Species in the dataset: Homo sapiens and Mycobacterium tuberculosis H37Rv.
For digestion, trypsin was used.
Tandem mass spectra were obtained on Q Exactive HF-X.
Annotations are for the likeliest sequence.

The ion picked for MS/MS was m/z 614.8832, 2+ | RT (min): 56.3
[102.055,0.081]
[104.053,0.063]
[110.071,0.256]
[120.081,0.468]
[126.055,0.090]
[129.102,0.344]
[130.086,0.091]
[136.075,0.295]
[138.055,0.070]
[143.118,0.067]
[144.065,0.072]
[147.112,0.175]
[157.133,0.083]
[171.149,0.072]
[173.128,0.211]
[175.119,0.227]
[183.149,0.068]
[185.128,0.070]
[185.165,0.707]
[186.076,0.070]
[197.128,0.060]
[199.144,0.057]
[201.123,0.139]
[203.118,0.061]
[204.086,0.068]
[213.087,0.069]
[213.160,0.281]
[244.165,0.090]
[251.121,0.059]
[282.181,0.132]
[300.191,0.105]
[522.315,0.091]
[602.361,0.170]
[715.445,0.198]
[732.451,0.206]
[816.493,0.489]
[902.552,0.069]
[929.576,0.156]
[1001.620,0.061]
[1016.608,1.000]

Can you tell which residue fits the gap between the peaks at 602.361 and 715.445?
The residue matching the gap of 113.084 is leucine or isoleucine (L/I), residue mass 113.084.

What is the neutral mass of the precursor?
In daltons, 1227.752, from (m/z − 1.00728) × 2.

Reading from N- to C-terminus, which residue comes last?
Arginine, R.

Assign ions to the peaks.
175.119: y1, 602.361: y5, 715.445: y6, 816.493: y7, 929.576: y8, 1016.608: y9, 213.160: b2, 300.191: b3, 282.181: b3-H2O, 185.165: a2, 173.128: internal SL-CO, 201.123: internal SL

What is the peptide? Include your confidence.
LVSLTLNLVTR (prob. 0.99)

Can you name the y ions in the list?
y1, y5, y6, y7, y8 and y9.